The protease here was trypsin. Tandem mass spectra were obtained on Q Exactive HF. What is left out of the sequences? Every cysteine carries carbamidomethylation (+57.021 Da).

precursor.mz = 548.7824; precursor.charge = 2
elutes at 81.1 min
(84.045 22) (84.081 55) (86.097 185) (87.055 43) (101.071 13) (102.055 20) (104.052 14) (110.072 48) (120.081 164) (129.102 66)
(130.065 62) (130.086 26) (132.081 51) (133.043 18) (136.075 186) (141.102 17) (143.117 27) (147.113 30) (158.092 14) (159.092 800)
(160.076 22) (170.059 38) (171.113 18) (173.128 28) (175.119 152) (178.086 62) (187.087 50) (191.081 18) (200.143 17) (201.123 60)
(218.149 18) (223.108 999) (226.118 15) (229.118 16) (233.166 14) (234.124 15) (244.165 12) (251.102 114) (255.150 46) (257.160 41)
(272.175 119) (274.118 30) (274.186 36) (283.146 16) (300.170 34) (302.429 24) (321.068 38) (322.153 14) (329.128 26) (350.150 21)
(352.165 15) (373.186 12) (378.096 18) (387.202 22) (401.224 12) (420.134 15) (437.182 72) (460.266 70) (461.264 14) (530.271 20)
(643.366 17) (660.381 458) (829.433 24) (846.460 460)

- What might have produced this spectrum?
  SYWISWVR
Est. probability: 0.95

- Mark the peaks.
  {"y1": 175.12, "y2": 274.19, "y3": 460.27, "y5": 660.38, "y6": 846.46, "b2": 251.10, "b3": 437.18, "y1-NH3": 158.09, "y2-NH3": 257.16, "y4-NH3": 530.27, "y6-NH3": 829.43, "a2": 223.11, "int(IS-CO)": 173.13, "int(IS)": 201.12, "int(WI-CO)": 272.18, "int(SW)": 274.12, "int(WI)": 300.17, "int(YW-CO)": 322.15, "int(YW)": 350.15, "int(SWV)": 373.19, "int(WIS)": 387.20, "immonium L/I": 86.10, "immonium Y": 136.08, "immonium W": 159.09}

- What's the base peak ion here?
  The annotation at m/z 223.108 is a2, which stands for the first 2 residues (SY), charge 1+, minus CO.

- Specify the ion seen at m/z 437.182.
  m/z 437.182 is due to b3, that is, the first 3 residues (SYW), charge 1+.

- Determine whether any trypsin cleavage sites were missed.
  Zero missed sites.

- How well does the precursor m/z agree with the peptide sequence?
  Error +0.1 ppm vs. calculated m/z 548.7824.